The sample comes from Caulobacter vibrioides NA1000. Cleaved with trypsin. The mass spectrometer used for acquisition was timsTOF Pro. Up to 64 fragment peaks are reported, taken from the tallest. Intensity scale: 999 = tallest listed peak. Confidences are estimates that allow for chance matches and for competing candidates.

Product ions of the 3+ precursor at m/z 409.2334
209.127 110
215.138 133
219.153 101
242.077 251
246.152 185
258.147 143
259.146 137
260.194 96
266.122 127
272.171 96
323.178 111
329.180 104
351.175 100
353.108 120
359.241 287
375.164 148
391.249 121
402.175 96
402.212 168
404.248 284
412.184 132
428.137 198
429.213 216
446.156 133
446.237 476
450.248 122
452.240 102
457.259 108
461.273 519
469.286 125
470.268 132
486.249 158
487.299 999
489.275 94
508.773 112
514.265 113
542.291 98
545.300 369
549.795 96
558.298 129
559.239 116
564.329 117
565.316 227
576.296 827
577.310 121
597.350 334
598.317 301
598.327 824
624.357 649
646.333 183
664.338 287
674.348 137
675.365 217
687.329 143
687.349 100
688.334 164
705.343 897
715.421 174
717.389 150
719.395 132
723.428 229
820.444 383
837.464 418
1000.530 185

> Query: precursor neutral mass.
1224.678 Da, obtained as 3 × (m/z − 1.00728).

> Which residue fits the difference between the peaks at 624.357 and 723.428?
A gap of 99.071 fits valine (V), residue mass 99.068.

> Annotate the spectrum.
b_2-NH3: 209.127
y_2: 246.152
internal-NVH: 351.175
y_3: 359.241
internal-PYN: 375.164
internal-HQIA: 450.248
y_4-H2O: 469.286
y_4-NH3: 470.268
y_4: 487.299
y_5: 624.357
y_6: 723.428
y_7-NH3: 820.444
y_7: 837.464
y_8: 1000.530

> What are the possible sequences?
KPYNVHQIAR
Assignment confidence: 99%
Probable co-eluting peptide: LEDGSGLK, 2+, precursor 409.72. Ions: y_4 404.248, y_5 461.273, b_6 559.239, y_6 576.296, y_7 705.343